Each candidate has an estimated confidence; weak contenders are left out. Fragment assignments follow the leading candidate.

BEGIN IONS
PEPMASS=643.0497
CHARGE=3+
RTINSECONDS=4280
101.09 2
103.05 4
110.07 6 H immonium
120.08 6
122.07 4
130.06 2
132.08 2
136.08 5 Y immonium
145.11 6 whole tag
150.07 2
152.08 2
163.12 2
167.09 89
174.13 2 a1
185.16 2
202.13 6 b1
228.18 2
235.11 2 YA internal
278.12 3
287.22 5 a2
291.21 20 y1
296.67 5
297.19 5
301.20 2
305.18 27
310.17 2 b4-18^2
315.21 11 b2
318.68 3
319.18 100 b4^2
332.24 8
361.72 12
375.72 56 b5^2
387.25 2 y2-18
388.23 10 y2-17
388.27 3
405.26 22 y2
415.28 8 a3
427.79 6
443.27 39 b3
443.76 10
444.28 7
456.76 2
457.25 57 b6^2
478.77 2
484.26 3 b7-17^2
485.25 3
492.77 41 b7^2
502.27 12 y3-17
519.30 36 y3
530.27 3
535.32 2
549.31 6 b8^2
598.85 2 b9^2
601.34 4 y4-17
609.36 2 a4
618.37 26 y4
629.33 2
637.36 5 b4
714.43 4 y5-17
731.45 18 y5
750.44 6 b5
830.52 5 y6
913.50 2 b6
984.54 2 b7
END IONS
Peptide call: [+144.1021]-GLQH[+57.0215]LYALVLVNNK[+144.1021]
Reliability: 90%
Explained intensity: 70%; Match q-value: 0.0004; Source protein: Biglycan (BGN, P21810); Residues: 112-125; Measured neutral mass: 1926.127 Da; Order not shown by the fragments: none

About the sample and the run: The sample analysed here came from Homo sapiens. The proteins were cleaved with trypsin. Fragmentation: HCD; instrument: LTQ Orbitrap.